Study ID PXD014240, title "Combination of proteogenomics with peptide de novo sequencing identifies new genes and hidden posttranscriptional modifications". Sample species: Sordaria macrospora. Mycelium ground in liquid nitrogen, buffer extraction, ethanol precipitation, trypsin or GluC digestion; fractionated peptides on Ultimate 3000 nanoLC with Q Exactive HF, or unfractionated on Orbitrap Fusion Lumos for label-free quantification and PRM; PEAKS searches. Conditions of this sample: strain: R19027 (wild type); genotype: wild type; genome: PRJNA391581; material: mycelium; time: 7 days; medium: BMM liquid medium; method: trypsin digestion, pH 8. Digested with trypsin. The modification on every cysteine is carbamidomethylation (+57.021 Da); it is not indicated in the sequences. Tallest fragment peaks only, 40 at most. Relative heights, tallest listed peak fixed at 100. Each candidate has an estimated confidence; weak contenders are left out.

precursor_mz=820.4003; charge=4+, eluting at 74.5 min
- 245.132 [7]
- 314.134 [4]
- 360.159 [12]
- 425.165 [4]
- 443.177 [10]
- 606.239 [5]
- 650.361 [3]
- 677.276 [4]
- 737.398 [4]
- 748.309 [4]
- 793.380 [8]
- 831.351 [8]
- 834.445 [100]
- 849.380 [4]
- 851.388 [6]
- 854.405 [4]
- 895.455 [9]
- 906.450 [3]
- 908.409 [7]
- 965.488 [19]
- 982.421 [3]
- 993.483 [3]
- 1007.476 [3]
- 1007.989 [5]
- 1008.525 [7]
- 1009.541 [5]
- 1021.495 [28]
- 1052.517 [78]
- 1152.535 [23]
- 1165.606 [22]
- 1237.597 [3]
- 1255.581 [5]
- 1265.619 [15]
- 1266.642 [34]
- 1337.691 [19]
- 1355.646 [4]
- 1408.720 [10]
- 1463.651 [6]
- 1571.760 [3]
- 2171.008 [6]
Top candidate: LMDIDQEHLGIPDTEYAATISMPSAEFKR 99%
Mods: none
Monoisotopic mass: 3277.5635 Da
Error: +2.6 ppm
Matched intensity: 75%
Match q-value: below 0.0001
From protein: DNA sliding clamp PCNA (SMACR_04881, A0A8S8ZZH9)
Protein's organism: Sordaria macrospora
Neutral mass: 3277.572 Da
Peak identities: 650.361 -> y_5 | 737.398 -> y_6 | 834.445 -> y_7 | 965.488 -> y_8 | 1052.517 -> y_9 | 1165.606 -> y_10 | 1266.642 -> y_11 | 1337.691 -> y_12 | 1408.720 -> y_13 | 1571.760 -> y_14 | 1007.476 -> y_18^2 | 245.132 -> b_2 | 360.159 -> b_3 | 982.421 -> b_8 | 1152.535 -> b_10 | 1265.619 -> b_11 | 854.405 -> b_15^2 | 314.134 -> PDT internal | 443.177 -> PDTE internal | 606.239 -> PDTEY internal | 677.276 -> PDTEYA internal